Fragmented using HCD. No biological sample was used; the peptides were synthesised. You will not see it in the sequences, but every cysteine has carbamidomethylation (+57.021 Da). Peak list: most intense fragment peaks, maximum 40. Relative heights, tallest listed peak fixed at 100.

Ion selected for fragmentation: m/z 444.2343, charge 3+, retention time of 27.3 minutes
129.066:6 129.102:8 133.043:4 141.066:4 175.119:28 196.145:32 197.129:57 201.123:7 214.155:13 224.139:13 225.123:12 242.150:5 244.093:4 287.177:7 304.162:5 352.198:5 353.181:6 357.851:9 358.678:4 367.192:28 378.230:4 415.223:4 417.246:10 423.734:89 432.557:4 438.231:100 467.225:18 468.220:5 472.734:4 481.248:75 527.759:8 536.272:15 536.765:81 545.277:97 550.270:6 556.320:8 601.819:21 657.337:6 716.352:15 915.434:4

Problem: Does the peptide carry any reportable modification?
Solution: No modifications to list.

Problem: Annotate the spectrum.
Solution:
175.119  y1
304.162  y2
417.246  y3
287.177  y4²⁺
367.192  y5²⁺
423.734  y6²⁺
481.248  y7²⁺
545.277  y8²⁺
601.819  y9²⁺
242.150  b2
556.320  y4-NH3
716.352  y5-NH3
358.678  y5-NH3²⁺
415.223  y6-NH3²⁺
472.734  y7-NH3²⁺
536.272  y8-H2O²⁺
536.765  y8-NH3²⁺
224.139  b2-H2O
225.123  b2-NH3
352.198  b3-H2O
353.181  b3-NH3
467.225  b4-H2O
214.155  a2
438.231  p-H2O³⁺
244.093  int QD
133.043  immonium C(cam)

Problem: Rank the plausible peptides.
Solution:
1) QLQDICRLER (near certain)